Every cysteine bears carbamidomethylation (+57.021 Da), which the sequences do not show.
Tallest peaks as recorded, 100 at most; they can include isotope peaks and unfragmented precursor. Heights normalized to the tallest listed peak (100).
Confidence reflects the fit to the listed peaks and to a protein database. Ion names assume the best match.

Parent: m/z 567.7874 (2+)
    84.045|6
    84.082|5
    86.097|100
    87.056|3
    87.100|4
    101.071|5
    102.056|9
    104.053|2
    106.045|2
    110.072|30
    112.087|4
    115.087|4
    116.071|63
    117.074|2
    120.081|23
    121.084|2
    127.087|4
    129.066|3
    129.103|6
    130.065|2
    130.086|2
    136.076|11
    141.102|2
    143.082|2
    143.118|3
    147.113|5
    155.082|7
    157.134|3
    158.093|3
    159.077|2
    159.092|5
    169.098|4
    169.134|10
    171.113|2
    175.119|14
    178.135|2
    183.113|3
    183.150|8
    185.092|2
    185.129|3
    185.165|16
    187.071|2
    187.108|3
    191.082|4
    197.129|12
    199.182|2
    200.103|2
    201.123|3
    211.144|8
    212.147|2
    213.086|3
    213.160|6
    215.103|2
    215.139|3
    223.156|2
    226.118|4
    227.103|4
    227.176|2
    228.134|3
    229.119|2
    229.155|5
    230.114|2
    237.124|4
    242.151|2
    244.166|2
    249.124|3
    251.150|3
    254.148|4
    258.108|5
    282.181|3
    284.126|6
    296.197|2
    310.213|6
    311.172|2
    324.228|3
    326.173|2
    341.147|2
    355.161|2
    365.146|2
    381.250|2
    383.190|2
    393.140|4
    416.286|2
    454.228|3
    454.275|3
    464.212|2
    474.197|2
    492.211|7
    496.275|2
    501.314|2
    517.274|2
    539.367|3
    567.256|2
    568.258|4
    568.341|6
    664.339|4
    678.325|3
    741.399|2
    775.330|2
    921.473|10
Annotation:
116.07 → y1
229.16 → y2
215.10 → b2
492.21 → b5
211.14 → y2-H2O
324.23 → y3-H2O
474.20 → b5-H2O
775.33 → b8-H2O
187.11 → a2
464.21 → a5
393.14 → internal DGGY
86.10 → immonium L/I
136.08 → immonium Y
87.10 → immonium L/I isotope
117.07 → y1 isotope
212.15 → y2-H2O isotope
Call: VDGGYVDSILP
Chance of being right: 90%
Elemental formula: C51H79N11O18
Mass error: -0.2 ppm
Explained intensity: 38%
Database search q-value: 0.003
Protein: 3-oxoacyl-[acyl-carrier-protein] reductase FabG (fabG15, A0ABY3ZCI7)
Location: 254-264

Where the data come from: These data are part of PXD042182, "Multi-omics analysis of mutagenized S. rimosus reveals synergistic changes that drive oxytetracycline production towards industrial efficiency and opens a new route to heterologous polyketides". The sample was sourced from Streptomyces rimosus subsp. rimosus. Sample details: material: cells. Cleaved with trypsin. MS/MS acquired on Q Exactive HF. Multiply charged fragments may be listed at their singly charged m/z, since the data were charge-deconvoluted.